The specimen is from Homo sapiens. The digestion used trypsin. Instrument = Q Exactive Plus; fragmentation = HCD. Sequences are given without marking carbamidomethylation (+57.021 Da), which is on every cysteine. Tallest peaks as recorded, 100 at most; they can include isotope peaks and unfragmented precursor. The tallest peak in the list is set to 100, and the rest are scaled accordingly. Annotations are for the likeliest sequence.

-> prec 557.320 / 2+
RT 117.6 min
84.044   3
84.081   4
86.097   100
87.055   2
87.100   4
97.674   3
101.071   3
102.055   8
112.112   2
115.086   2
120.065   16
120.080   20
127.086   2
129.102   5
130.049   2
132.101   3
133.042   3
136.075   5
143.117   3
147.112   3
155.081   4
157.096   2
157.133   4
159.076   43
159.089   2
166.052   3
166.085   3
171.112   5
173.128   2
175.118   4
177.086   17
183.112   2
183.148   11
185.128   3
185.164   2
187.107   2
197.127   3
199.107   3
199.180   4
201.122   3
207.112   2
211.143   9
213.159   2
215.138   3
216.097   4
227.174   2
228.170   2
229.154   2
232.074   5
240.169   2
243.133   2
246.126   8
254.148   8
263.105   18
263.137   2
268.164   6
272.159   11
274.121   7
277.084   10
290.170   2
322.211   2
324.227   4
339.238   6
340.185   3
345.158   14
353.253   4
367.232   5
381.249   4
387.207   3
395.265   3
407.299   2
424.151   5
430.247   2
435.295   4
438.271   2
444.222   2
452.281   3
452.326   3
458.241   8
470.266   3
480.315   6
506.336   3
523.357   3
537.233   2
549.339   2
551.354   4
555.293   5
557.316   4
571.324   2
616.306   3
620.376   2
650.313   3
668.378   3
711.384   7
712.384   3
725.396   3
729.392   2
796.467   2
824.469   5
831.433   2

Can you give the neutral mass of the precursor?
Mass (neutral) 1112.625 Da, computed as (m/z − 1.00728) × 2.

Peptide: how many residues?
11 residues.

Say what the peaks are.
120.065: y1+ +T, 177.086: y2+ +G, 290.170: y3+ +I, 157.096: b2+ +VG, 254.148: b3+ +P, 367.232: b4+ +L, 480.315: b5+ +L, 551.354: b6+ +A, 711.384: b7+ +C, 824.469: b8+ +I, 102.055: y1-H2O+, 159.076: y2-H2O+, 272.159: y3-H2O+, 616.306: y6-H2O+, 729.392: y7-H2O+, 129.102: a2+, 339.238: a4+, 523.357: a6+, 796.467: a8+, 557.316: parent++, 127.086: internal-GP-CO, 143.117: internal-IG-CO, 155.081: internal-GP, 157.133: internal-LA-CO, 171.112: internal-IG, 183.148: internal-PL-CO, 185.128: internal-LA, 199.180: internal-LL-CO, 211.143: internal-PL, 227.174: internal-LL, 232.074: internal-AC, 246.126: internal-CI-CO, 268.164: internal-GPL, 274.121: internal-CI, 324.227: internal-PLL, 345.158: internal-LAC, 381.249: internal-GPLL, 387.207: internal-CII, 395.265: internal-PLLA, 458.241: internal-LLAC, 555.293: internal-PLLAC, 668.378: internal-PLLACI, 86.097: imm L/I, 133.042: imm C(cam), 87.100: imm L/I iso1, 712.384: b7+ iso1

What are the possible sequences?
VGPLLACIIGT [very strong, 99%]

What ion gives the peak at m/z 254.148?
The ion b3+ gives the peak at m/z 254.148; it corresponds to the first 3 residues (VGP), charge 1+.

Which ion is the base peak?
For m/z 86.097, the assignment is imm L/I: the immonium ion of leucine or isoleucine.

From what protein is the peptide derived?
Myeloperoxidase (MPO, P05164), residues 657 to 667.

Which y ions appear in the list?
y1, y2 and y3.